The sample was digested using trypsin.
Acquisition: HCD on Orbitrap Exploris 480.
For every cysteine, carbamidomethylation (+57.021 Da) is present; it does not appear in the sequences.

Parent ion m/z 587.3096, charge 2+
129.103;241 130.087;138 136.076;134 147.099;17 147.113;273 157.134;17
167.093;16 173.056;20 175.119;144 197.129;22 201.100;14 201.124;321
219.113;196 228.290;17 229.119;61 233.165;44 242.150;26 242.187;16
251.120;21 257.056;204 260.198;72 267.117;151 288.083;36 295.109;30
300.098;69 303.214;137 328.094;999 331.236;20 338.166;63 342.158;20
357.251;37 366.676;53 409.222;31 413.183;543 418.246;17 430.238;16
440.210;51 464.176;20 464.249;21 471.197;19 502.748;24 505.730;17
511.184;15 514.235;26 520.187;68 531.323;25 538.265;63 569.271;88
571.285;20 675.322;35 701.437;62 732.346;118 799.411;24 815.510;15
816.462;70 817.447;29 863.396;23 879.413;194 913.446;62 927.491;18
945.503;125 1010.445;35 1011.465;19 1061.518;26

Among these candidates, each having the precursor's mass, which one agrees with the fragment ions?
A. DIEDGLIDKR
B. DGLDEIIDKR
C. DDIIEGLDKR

A (DIEDGLIDKR). The number of matched b and y ions is 8 for A, 5 for B and 4 for C.

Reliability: 99%
Peaks accounted for: 175.119: y1, 201.124: a2, 229.119: b2, 303.214: y2, 418.246: y3, 464.249: y8-H2O^2, 531.323: y4, 701.437: y6, 816.462: y7, 927.491: y8-H2O, 945.503: y8